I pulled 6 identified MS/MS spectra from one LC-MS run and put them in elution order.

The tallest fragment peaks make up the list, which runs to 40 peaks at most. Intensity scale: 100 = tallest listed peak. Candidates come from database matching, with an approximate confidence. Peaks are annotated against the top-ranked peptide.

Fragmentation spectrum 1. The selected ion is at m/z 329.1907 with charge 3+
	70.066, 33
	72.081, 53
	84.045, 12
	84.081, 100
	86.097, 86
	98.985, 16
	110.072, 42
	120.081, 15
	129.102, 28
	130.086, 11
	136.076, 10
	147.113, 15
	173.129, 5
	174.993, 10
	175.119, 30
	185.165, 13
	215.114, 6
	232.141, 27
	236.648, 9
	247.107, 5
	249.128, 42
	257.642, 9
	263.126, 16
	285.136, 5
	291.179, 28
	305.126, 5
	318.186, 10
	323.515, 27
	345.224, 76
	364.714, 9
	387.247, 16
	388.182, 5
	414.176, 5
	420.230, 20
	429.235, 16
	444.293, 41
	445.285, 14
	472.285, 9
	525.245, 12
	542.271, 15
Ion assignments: y1 at 175.119 | y2 at 232.141 | y3 at 345.224 | y4 at 444.293 | y5++ at 291.179 | y6++ at 364.714 | y7++ at 429.235 | b4 at 542.271 | y2-NH3 at 215.114 | y7-H2O++ at 420.230 | b3-NH3 at 388.182 | b4-NH3 at 525.245 | b4-NH3++ at 263.126 | parent-NH3+++ at 323.515 | int FH at 285.136 | int EFH at 414.176 | Imm-V at 72.081 | Imm-E-H2O at 84.045 | Imm-K-NH3 at 84.081 | Imm-L/I at 86.097 | Imm-H at 110.072 | Imm-F at 120.081
Peptide: KEFHVLGR - firm, 99%
Cleavages seen: 7 of 7 | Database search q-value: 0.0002 | Protein match: Uncharacterized protein (PSYICH_LOCUS4384, A0A9P0CR35) | Stretches of unproven order: none

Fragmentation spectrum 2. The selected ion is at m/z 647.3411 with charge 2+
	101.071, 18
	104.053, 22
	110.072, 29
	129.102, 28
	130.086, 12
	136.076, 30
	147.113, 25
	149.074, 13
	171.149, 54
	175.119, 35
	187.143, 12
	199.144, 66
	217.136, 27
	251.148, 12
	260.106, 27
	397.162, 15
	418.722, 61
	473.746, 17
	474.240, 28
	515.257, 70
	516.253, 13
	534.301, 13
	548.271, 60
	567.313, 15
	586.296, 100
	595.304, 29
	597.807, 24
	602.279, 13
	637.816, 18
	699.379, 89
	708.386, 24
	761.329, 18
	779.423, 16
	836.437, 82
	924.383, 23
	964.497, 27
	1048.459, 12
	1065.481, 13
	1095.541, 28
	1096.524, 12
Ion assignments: y1 at 175.119 | y4 at 515.257 | y5 at 586.296 | y6 at 699.379 | y7 at 836.437 | y7++ at 418.722 | y8 at 964.497 | y9 at 1095.541 | y9++ at 548.271 | y10++ at 597.807 | b2 at 199.144 | b5 at 595.304 | b6 at 708.386 | b7 at 779.423 | y8-H2O++ at 473.746 | y8-NH3++ at 474.240 | a2 at 171.149 | int HL at 251.148 | int MQ at 260.106 | Imm-Q at 101.071 | Imm-M at 104.053 | Imm-H at 110.072
Peptide: VVMQHLAPNER - firm, 99%
Cleavages seen: 8 of 10 | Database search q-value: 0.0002 | Protein match: L-lactate dehydrogenase (PSYICH_LOCUS23, A0A9P0CCN5) | Stretches of unproven order: P8-E10

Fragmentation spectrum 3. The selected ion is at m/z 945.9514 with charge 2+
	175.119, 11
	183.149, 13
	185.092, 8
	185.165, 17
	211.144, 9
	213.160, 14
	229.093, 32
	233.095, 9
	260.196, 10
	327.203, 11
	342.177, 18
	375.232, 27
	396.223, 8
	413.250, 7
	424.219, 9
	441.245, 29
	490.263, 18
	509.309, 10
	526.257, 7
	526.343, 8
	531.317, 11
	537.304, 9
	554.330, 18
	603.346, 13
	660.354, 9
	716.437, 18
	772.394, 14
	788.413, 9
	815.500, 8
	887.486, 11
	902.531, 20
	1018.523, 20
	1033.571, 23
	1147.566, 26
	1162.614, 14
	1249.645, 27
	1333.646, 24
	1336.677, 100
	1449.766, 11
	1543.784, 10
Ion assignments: y2 at 260.196 | y5 at 531.317 | y6 at 660.354 | y7 at 788.413 | y8 at 887.486 | y9 at 1018.523 | y10 at 1147.566 | y11 at 1333.646 | y13 at 1543.784 | y13++ at 772.394 | a2 at 233.095
Peptide: EMSPLWEMVQEGVDLK - firm, 99%
Cleavages seen: 9 of 15 | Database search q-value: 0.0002 | Protein match: cysteine desulfurase (PSYICH_LOCUS13218, A0A9P0D324) | Stretches of unproven order: E1-S3, P4-L5, G12-D14, L15-K16
Further peaks fit a co-eluting peptide: LVNNISSEMSVLIDSLR [z=2] - y1 at 175.119 | b2 at 213.160 | b3 at 327.203 | y3 at 375.232 | b4 at 441.245 | y4 at 490.263 | b5 at 554.330 | y5 at 603.346 | y7 at 815.500 | y8 at 902.531 | y9 at 1033.571 | y10 at 1162.614 | y11 at 1249.645 | y12 at 1336.677 | y13 at 1449.766

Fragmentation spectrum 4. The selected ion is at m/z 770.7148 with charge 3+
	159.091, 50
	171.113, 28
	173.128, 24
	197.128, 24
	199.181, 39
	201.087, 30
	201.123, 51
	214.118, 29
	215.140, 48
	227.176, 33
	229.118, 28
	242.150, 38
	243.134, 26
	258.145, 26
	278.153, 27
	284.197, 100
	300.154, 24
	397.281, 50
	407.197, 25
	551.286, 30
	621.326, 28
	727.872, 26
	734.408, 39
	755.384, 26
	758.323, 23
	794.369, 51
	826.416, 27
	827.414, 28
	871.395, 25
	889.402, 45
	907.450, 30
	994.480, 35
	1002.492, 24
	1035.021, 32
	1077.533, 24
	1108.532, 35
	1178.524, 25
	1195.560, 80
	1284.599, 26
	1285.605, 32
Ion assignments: y4 at 551.286 | y6 at 794.369 | y7 at 907.450 | y8 at 994.480 | y9 at 1108.532 | y10 at 1195.560 | b7 at 889.402 | b8 at 1002.492 | y2-H2O at 258.145 | y10-NH3 at 1178.524 | b6-H2O at 758.323 | b7-H2O at 871.395 | Imm-W at 159.091
Peptide: WEDFPTILISNSLNEFQEK - good, 90%
Cleavages seen: 8 of 18 | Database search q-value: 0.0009 | Protein match: Fibronectin type-III domain-containing protein (PSYICH_LOCUS11247, A0A9P0D645) | Stretches of unproven order: W1-I7, N14-E15, F16-K19

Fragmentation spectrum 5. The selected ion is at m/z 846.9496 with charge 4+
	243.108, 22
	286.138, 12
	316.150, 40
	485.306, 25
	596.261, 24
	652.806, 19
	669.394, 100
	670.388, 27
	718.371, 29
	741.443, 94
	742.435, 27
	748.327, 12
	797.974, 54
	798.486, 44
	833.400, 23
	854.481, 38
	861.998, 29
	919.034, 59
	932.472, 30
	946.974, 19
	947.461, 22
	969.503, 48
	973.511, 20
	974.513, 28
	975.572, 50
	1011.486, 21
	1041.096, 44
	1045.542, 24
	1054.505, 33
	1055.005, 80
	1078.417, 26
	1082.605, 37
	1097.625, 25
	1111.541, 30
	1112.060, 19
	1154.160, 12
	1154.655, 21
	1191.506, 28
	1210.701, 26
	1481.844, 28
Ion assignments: y11 at 1210.701 | y14 at 1481.844 | y14++ at 741.443 | y15++ at 797.974 | y16++ at 861.998 | y17++ at 919.034 | y18++ at 975.572 | y19++ at 1041.096 | y20++ at 1097.625 | y21++ at 1154.160 | b3 at 286.138 | b10 at 1078.417 | b11 at 1191.506 | y21++ isotope at 1154.655
Peptide: AVDSSAC[Carbamidomethyl]NC[Carbamidomethyl]LLLMLNQIGTITESIKAHLLAK - good, 90%
Cleavages seen: 10 of 30 | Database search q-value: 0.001 | Protein match: Enolase (PSYICH_LOCUS12125, A0A9P0D6B8) | Stretches of unproven order: A1-D3, S4-L10, G18-I20, T21-K31
Further peaks fit a co-eluting peptide: IVDQYVDVILEGILDGQPSPQIK [z=3] - y4 at 485.306 | b6 at 718.371 | b7 at 833.400 | b9 at 1045.542

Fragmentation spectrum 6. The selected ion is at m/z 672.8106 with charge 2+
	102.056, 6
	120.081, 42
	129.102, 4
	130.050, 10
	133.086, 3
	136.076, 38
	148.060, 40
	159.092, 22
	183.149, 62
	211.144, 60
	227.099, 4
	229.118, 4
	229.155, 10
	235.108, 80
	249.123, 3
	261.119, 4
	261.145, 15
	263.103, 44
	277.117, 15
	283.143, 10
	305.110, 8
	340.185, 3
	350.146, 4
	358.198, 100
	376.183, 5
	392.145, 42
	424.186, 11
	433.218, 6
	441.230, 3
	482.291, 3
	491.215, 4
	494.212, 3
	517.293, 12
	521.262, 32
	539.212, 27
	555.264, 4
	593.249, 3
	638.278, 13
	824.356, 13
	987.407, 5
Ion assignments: y1 at 148.060 | y2 at 261.145 | y3 at 358.198 | y4 at 521.262 | b2 at 263.103 | b3 at 392.145 | b4 at 539.212 | b5 at 638.278 | b6 at 824.356 | b7 at 987.407 | y1-H2O at 130.050 | y3-H2O at 340.185 | a2 at 235.108 | int PI-CO at 183.149 | int PI at 211.144 | int FE-CO at 249.123 | int FE at 277.117 | int EFV at 376.183 | int FEF at 424.186 | Imm-E at 102.056 | Imm-F at 120.081 | Imm-Y at 136.076 | Imm-W at 159.092
Peptide: DFEFVWYPIE - firm, 99%
Cleavages seen: 8 of 9 | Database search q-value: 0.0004 | Protein match: Uncharacterized protein (PSYICH_LOCUS5448, A0A9P0CQS2) | Stretches of unproven order: D1-F2

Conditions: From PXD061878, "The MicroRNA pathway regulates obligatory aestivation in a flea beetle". Source species: Psylliodes chrysocephalus. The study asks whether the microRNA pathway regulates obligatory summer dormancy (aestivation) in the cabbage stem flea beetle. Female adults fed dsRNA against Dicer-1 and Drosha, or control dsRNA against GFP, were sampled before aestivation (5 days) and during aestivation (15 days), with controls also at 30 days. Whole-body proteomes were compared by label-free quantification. The sample: material: whole body, adult females (pool of 4). Digest: trypsin. Setup: Q Exactive, HCD.